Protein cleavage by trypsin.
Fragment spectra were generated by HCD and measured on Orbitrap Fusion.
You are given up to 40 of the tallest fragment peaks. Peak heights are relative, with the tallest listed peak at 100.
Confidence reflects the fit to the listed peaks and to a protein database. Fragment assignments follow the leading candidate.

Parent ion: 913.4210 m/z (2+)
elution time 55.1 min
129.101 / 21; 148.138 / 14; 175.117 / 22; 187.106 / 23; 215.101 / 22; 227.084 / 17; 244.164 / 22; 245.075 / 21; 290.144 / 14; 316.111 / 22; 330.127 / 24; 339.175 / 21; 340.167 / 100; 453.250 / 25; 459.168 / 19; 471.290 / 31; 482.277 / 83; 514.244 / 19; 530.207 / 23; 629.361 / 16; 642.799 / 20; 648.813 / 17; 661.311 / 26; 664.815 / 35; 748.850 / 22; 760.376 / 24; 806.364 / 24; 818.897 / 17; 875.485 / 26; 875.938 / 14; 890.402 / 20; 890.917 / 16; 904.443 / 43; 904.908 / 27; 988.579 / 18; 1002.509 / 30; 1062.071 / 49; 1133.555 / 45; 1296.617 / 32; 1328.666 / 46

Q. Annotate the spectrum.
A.
y1 175.117
a2 187.106
b2 215.101
y2 290.144
internal DEA 316.111
b3 330.127
b4 459.168
b5 530.207
y10 2+ 648.813
y5 661.311
y12 2+ 748.850
y6 760.376
y13 2+ 806.364
y8 1002.509
y9 1133.555
y10 1296.617

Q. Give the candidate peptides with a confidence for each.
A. DVDEAYMNKVELES[+27.9949]R
Certainty: strong
Close rivals: -

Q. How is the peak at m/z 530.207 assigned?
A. The peak at m/z 530.207 is assigned to b5, which represents the first 5 residues (DVDEA), charge 1+.